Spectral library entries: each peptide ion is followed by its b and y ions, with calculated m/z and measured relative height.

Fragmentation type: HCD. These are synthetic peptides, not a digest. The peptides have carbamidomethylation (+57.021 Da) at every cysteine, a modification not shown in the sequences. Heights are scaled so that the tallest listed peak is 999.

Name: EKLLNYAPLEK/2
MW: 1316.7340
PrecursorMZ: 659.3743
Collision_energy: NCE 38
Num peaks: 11
147.1128 430 y1
258.1448 410 b2
276.1554 350 y2
371.2289 230 b3
389.2395 120 y3
486.2922 999 y4
557.3293 180 y5
720.3926 90 y6
834.4356 90 y7
947.5197 90 y8
1042.5931 70 b9

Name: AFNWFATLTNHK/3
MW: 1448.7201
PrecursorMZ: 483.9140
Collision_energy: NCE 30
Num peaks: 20
147.1128 110 y1
219.1128 509 b2
284.1717 200 y2
306.6768 20 y5++
333.1557 140 b3
357.2007 70 y6++
392.7192 90 y7++
398.2146 140 y3
466.2534 210 y8++
499.2623 430 y4
519.2350 80 b4
559.2931 290 y9++
612.3464 320 y5
616.3146 370 y10++
666.3035 60 b5
689.8488 120 y11++
713.3940 609 y6
784.4312 959 y7
931.4996 999 y8
1117.5789 60 y9

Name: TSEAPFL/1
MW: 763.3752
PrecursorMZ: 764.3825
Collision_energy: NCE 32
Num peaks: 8
189.0870 100 b2
279.1703 360 y2
318.1296 170 b3
376.2231 999 y3
389.1667 90 b4
447.2602 120 y4
486.2195 40 b5
633.2878 20 b6

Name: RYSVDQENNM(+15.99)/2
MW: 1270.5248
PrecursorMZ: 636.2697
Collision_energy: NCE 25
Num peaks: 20
166.0532 909 y1
280.0962 799 y2
320.1717 240 b2
375.1825 30 b6++
394.1391 430 y3
407.2037 200 b3
439.7038 70 b7++
496.7253 110 b8++
506.2722 999 b4
523.1817 150 y4
553.7467 220 b9++
621.2991 829 b5
651.2403 90 y5
749.3577 819 b6
766.2672 120 y6
865.3356 30 y7
878.4003 849 b7
952.3677 30 y8
992.4432 769 b8
1106.4861 549 b9

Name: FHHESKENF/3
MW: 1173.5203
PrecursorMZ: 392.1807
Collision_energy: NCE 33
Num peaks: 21
166.0863 639 y1
211.6004 70 b3++
276.1217 90 b4++
280.1292 50 y2
285.1346 999 b2
319.6377 80 b5++
377.1743 160 y6++
383.6852 100 b6++
422.1935 430 b3
445.7038 110 y7++
448.2065 140 b7++
505.2279 40 b8++
514.2332 90 y8++
537.2667 40 y4
551.2361 120 b4
624.2988 70 y5
638.2681 150 b5
753.3414 30 y6
766.3631 30 b6
890.4003 50 y7
895.4057 30 b7

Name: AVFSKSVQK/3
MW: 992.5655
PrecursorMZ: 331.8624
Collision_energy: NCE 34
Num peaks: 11
147.1128 779 y1
171.1128 410 b2
275.1714 480 y2
295.1870 100 y5++
338.7030 200 y6++
374.2398 340 y3
412.2372 150 y7++
461.2718 999 y4
589.3668 440 y5
676.3988 859 y6
823.4672 70 y7

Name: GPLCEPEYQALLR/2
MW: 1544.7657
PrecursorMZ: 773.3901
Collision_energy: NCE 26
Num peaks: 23
155.0815 160 b2
175.1190 90 y1
268.1656 100 b3
288.2030 60 y2
401.2871 20 y3
428.1962 120 b4
472.3242 40 y4
495.2744 60 y8++
557.2388 220 b5
600.3828 40 y5
639.8110 90 y10++
654.2916 10 b6
696.3530 10 y11++
744.8794 70 y12++
763.4461 50 y6
783.3342 20 b7
892.4887 20 y7
989.5414 999 y8
1118.5841 290 y9
1258.5773 20 b11
1278.6147 290 y10
1371.6613 20 b12
1391.6987 70 y11

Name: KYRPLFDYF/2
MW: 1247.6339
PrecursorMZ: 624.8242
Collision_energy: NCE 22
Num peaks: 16
166.0863 180 y1
292.1656 10 b2
329.1496 330 y2
403.2396 20 b6++
444.1765 30 y3
448.2667 130 b3
460.7531 340 b7++
542.2847 999 b8++
591.2449 20 y4
658.4035 60 b5
801.3818 100 y6
805.4719 100 b6
920.4988 330 b7
957.4828 30 y7
1083.5621 120 b8
1120.5463 120 y8